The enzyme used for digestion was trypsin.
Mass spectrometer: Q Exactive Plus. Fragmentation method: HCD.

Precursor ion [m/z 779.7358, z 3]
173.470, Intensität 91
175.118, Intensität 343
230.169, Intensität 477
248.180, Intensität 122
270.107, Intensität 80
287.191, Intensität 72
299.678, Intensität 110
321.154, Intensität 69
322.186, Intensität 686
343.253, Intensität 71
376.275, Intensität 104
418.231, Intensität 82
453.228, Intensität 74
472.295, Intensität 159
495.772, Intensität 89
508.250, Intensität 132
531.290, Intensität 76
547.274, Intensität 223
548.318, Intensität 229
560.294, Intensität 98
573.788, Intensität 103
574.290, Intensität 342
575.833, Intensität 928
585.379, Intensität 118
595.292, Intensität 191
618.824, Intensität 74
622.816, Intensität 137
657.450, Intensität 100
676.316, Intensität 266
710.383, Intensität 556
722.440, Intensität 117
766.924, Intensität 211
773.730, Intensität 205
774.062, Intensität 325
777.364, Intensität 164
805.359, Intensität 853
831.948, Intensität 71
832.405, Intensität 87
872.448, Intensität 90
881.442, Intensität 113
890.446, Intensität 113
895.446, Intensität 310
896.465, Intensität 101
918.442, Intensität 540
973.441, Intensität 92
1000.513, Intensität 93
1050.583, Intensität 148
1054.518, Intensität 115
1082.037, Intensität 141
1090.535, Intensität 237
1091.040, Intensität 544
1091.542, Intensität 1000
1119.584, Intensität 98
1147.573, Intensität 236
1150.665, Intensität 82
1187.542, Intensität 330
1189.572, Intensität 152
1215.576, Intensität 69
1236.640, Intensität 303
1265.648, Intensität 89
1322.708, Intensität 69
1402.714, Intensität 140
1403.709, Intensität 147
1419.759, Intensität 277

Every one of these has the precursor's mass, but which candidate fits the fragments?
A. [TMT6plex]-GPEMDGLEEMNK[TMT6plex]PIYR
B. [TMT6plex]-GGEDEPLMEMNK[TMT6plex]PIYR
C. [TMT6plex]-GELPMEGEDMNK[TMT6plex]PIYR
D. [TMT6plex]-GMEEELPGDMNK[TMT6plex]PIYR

Option D: [TMT6plex]-GMEEELPGDMNK[TMT6plex]PIYR.

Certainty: 99%
Matched peaks: 175.118 [y1] | 230.169 [tag ion] | 270.107 [int(PGD)] | 287.191 [b1] | 321.154 [y2-NH3] | 418.231 [b2] | 531.290 [y4-NH3] | 547.274 [b3] | 548.318 [y4] | 575.833 [y7++] | 676.316 [b4] | 710.383 [y10++] | 766.924 [y11++] | 773.730 [prec-H2O+++] | 774.062 [prec-NH3+++] | 777.364 [a5] | 805.359 [b5] | 872.448 [int(PGDMNK[TMT6plex])] | 890.446 [a6] | 895.446 [b12++] | 918.442 [b6] | 1000.513 [b14++] | 1082.037 [b15++] | 1150.665 [y7] | 1187.542 [b9] | 1322.708 [y9] | 1419.759 [y10]